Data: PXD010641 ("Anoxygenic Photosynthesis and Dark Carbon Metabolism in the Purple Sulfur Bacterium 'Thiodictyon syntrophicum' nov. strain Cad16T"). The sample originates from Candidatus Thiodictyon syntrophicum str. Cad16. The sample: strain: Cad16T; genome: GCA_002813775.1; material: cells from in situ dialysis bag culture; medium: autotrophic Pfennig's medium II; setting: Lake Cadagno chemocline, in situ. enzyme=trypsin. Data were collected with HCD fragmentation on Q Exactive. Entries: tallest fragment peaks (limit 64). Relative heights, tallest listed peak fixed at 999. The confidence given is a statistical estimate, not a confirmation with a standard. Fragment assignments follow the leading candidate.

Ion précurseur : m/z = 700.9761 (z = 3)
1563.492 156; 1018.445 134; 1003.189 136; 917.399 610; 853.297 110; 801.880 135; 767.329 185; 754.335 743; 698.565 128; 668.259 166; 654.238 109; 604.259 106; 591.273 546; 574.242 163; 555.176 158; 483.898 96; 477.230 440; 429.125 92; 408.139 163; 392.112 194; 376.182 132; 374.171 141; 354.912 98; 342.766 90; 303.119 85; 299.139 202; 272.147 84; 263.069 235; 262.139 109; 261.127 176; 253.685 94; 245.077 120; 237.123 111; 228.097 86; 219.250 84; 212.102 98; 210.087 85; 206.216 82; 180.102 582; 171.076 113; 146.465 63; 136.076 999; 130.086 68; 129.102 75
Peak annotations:
m/z 136.076: Y immonium
m/z 754.335: y6
m/z 917.399: y7
m/z 591.273: y5
m/z 477.230: y4
m/z 263.069: int. M[Oxidation]D
m/z 392.112: int. M[Oxidation]DE
m/z 767.329: b6
m/z 261.127: b2
m/z 668.259: b5
m/z 574.242: y5-NH3
m/z 408.139: int. DEY
m/z 555.176: int. M[Oxidation]DEY
m/z 1018.445: y8
m/z 376.182: y3
m/z 245.077: int. DE
m/z 262.139: y2
m/z 604.259: b5-CH4SO
m/z 129.102: y1-H2O
m/z 130.086: y1-NH3
Leading candidate: IM[Oxidation]DEYVAGTSTYYNTNDK
Estimated probability: 0.99
PTMs: oxidation on M2
Elemental formula: C90H133N21O35S
Precursor error: +3.4 ppm
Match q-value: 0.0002
From protein: Adenylyl-sulfate reductase subunit alpha (THSYN_16400, A0A2K8UBE1)